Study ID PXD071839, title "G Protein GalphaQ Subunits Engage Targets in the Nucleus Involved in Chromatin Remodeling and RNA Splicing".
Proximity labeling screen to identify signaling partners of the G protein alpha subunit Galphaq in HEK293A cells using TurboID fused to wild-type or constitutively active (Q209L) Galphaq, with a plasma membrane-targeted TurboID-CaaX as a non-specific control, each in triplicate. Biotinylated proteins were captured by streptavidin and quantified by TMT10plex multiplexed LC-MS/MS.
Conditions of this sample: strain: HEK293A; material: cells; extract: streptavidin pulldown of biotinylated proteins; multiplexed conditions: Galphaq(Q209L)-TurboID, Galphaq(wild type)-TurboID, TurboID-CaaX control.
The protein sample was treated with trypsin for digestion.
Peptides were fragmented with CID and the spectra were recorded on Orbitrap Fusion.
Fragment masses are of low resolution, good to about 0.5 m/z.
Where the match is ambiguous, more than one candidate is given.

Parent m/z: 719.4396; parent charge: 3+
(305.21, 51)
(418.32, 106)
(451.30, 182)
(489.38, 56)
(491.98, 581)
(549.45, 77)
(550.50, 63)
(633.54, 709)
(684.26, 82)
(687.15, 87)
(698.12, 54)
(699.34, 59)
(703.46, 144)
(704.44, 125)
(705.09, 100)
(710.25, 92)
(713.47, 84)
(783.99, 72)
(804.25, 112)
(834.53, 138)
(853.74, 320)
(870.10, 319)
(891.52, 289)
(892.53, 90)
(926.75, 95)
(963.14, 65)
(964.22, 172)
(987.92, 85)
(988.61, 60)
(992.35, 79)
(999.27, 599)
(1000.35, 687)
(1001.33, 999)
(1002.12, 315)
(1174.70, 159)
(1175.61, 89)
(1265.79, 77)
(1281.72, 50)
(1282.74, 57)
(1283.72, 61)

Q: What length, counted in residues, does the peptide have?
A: 12 residues long.

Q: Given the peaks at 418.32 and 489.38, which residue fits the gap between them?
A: The spacing comes out at 71.06. That corresponds to alanine (A), residue mass 71.04.

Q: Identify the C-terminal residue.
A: That is lysine (K).

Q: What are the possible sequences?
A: [+304.2071]-IATTAEPADK[+304.2071]VK[+304.2071] (prob. 0.99)

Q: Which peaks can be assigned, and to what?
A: 418.32 (b1), 451.30 (y1), 489.38 (b2), 491.98 (y3(2+)), 549.45 (y4(2+)), 633.54 (y6(2+)), 698.12 (y7(2+)), 713.47 (prec-H2O(3+)), 783.99 (y9(2+)), 804.25 (b10(2+)), 834.53 (y10(2+)), 853.74 (b11(2+)), 870.10 (y11(2+)), 891.52 (b6), 892.53 (b6 iso1), 988.61 (b7), 1174.70 (b9), 1175.61 (b9 iso1), 1265.79 (y6)

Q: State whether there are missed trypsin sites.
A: Total missed: 1 (after K10).

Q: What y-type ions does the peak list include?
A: y1, y3, y4, y6, y7, y9, y10 and y11.

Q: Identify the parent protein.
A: Dystonin (DST, Q03001), residues 5459 to 5470.